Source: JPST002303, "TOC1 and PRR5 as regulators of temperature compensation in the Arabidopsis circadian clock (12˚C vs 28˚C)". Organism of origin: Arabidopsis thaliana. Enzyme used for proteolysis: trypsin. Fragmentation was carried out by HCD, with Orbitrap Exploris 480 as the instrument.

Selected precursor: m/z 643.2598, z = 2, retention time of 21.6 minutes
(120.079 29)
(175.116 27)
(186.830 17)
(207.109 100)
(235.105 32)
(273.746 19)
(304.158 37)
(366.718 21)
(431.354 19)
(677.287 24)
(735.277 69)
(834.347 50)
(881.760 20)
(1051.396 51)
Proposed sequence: SFGC[+57.0215]VNDSDER, secure
Modified residues: carbamidomethylation on C4
Calculated mass: 1284.5041 Da
Mass error: +0.8 ppm
Bonds covered: 5 of 10
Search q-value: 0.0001
Precursor neutral mass: 1284.505 Da
Order not fixed by the main ion series: S1-F2, G3-C4, N6-D9
Marked peaks:
(120.079 29) [immonium F]
(175.116 27) [y(1)]
(186.830 17) [?]
(207.109 100) [a(2)]
(235.105 32) [b(2)]
(273.746 19) [?]
(304.158 37) [y(2)]
(366.718 21) [?]
(431.354 19) [?]
(677.287 24) [?]
(735.277 69) [y(6)]
(834.347 50) [y(7)]
(881.760 20) [?]
(1051.396 51) [y(9)]